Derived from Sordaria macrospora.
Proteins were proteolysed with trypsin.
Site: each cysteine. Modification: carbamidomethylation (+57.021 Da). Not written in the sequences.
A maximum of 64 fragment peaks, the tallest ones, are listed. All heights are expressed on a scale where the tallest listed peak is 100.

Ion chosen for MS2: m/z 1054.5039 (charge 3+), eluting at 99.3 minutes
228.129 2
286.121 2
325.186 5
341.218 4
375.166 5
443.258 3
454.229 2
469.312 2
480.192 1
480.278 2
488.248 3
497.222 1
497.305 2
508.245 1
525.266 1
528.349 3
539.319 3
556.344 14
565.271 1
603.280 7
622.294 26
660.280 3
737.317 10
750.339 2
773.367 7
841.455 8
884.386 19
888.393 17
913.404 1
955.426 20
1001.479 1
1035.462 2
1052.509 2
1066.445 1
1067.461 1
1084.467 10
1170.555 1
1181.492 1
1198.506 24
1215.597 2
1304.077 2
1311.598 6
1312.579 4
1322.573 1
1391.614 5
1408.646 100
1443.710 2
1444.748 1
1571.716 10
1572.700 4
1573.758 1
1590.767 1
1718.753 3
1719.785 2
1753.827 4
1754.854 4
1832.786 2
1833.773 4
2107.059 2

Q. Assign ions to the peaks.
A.
| m/z | ion |
|---|---|
| 508.245 | y(4)+ |
| 565.271 | y(5)+ |
| 622.294 | y(6)+ |
| 737.317 | y(7)+ |
| 884.386 | y(8)+ |
| 955.426 | y(9)+ |
| 1084.467 | y(10)+ |
| 1198.506 | y(11)+ |
| 1311.598 | y(12)+ |
| 1408.646 | y(13)+ |
| 1571.716 | y(14)+ |
| 1718.753 | y(15)+ |
| 1833.773 | y(16)+ |
| 443.258 | b(4)+ |
| 556.344 | b(5)+ |
| 841.455 | b(8)+ |
| 1215.597 | b(11)+ |
| 1443.710 | b(13)+ |
| 1590.767 | b(14)+ |
| 1753.827 | b(15)+ |
| 1066.445 | y(10)-H2O+ |
| 1067.461 | y(10)-NH3+ |
| 1181.492 | y(11)-NH3+ |
| 1391.614 | y(13)-NH3+ |
| 539.319 | b(5)-NH3+ |
| 1573.758 | b(14)-NH3+ |
| 528.349 | a(5)+ |
| 286.121 | internal PGM |
| 325.186 | internal PLN |
| 341.218 | internal NLL |
| 375.166 | internal PNY |
| 454.229 | internal PLNE |
| 469.312 | internal KNLL |
| 488.248 | internal PNYL |
| 525.266 | internal PLNEA |
| 660.280 | internal PGMPNY |
| 750.339 | internal PNYLDF |

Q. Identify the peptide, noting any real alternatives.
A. SKNLLPGMPNYLDFYPLNEAFN[Deamidated]GGGFER, 99%

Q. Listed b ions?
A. b4, b5, b8, b11, b13, b14 and b15.

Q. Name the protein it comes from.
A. alpha-amylase (SMACR_03618, A0A8S9A1M9), residues 268 to 295.

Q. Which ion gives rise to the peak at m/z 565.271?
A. m/z 565.271 is identified as y(5)+, representing the last 5 residues (GGFER), charge 1+.

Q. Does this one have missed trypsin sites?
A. The number of missed sites is 1: after K2.